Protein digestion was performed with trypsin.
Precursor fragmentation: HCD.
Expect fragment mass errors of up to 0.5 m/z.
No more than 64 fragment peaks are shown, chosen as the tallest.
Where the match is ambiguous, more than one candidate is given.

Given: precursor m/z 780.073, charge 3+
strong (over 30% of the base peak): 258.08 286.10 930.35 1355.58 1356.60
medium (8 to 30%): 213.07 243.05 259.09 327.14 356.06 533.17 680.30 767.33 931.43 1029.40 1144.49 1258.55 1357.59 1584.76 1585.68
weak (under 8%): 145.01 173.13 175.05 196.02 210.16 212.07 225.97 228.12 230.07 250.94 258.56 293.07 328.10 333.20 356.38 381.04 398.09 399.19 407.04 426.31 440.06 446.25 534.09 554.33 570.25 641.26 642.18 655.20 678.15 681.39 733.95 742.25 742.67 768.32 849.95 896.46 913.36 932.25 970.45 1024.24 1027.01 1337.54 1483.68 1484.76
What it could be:
* (cam)-DILNQITKPNDVYSFSLASR, 75%
* D(cam)ILNQITKPNDVYSFSLASR, 10%
The peaks do not settle the modification site.
Observed mass: 2337.197 Da
Peaks accounted for for the leading candidate: y1 = 175.05 | y3 = 333.20 | y4 = 446.25 | y5 = 533.17 | y6 = 680.30 | y7 = 767.33 | y8 = 930.35 | y9 = 1029.40 | y10 = 1144.49 | y11 = 1258.55 | y12 = 1355.58 | y13 = 1483.68 | y13²⁺ = 742.25 | y14 = 1584.76 | y17²⁺ = 970.45 | y18²⁺ = 1027.01 | b1 = 173.13 | b2 = 286.10 | b3 = 399.19 | b5 = 641.26 | b11²⁺ = 655.20 | y12-H2O = 1337.54 | a1 = 145.01 | a2 = 258.08 | y5 13C = 534.09 | b5 13C = 642.18 | y6 13C = 681.39 | y7 13C = 768.32 | y8 13C = 931.43 | y12 13C = 1356.60 | y13 13C = 1484.76 | y14 13C = 1585.68